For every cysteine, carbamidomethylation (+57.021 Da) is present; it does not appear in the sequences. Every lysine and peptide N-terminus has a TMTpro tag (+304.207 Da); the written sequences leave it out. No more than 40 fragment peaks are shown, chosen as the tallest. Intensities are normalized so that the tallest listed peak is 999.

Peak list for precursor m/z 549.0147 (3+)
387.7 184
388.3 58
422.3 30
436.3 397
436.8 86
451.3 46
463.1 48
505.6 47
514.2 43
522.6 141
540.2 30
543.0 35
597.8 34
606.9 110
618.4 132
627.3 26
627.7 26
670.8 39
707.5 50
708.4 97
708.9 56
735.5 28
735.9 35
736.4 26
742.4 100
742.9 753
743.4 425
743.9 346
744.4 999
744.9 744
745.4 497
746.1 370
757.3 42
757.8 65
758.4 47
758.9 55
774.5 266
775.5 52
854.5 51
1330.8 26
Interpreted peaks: 451.3: y_1; 774.5: y_4; 387.7: y_4^2; 514.2: y_6^2; 627.7: y_8^2; 618.4: b_3; 436.3: b_5^2; 597.8: b_8^2; 854.5: b_5-NH3; 775.5: y_4+i
Candidate: SLLPRPPEK, probability 90%
Mods: only the fixed ones
Formula: C63[13C]14H131N15[15N]4O19
Theoretical neutral mass: 1644.0220 Da
Precursor mass error: +0.2 ppm
Share of listed intensity explained: 19%
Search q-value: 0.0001
Protein's organism: Streptomyces formicae
Observed mass: 1644.022 Da

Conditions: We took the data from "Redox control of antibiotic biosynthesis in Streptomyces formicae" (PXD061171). The sample was obtained from Streptomyces formicae. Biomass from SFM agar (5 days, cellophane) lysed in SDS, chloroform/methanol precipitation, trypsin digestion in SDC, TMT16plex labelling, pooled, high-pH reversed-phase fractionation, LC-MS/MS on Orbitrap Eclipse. Conditions of this sample: material: whole-cell biomass; medium: SFM agar; time: 5 days growth. The peptides result from digestion with trypsin. MS/MS on Orbitrap Eclipse, fragmentation by CID. The fragment scans are low resolution (about ±0.5 m/z).